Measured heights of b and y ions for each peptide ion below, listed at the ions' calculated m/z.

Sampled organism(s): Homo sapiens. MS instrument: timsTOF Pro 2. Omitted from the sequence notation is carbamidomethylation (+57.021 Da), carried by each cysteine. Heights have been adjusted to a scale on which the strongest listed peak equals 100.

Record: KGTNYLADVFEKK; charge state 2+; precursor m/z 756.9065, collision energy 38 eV
551.319 80 <y4>
650.387 43 <y5>
677.362 55 <b6>
748.399 100 <b7>
765.414 41 <y6>
836.451 9 <y7>
863.426 56 <b8>
949.535 24 <y8>
962.494 78 <b9>
1109.563 38 <b10>
1112.599 62 <y9>
1238.605 32 <b11>
1384.711 45 <y12>

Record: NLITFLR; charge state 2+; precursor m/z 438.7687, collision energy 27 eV
341.218 68 <b3>
435.271 100 <y3>
536.319 64 <y4>
649.403 52 <y5>
762.487 58 <y6>

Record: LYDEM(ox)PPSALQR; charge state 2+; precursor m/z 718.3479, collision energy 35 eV
392.182 39 <b3>
416.262 51 <y3>
521.224 73 <b4>
574.331 68 <y5>
668.260 64 <b5>
671.383 37 <y6>
768.436 80 <y7>
862.365 100 <b7>
915.472 43 <y8>
949.397 29 <b8>
1044.514 17 <y9>
1159.541 57 <y10>

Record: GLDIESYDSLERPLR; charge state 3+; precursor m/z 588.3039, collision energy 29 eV
399.224 20 <b4>
682.844 100 <y11^2>
739.386 34 <y12^2>
796.899 54 <y13^2>
980.421 20 <b9>
1364.680 23 <y11>

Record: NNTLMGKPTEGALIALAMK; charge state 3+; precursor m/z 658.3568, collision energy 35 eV
330.141 86 <b3>
533.312 22 <y5>
607.844 100 <y12^2>
646.396 89 <y6>
671.892 73 <y13^2>
759.382 69 <b7>
759.480 43 <y7>
765.923 6 <y15^2>
830.517 65 <y8>
872.989 63 <y17^2>
887.538 53 <y9>
1016.581 42 <y10>
1117.629 65 <y11>
1214.681 33 <y12>
1399.798 65 <y14>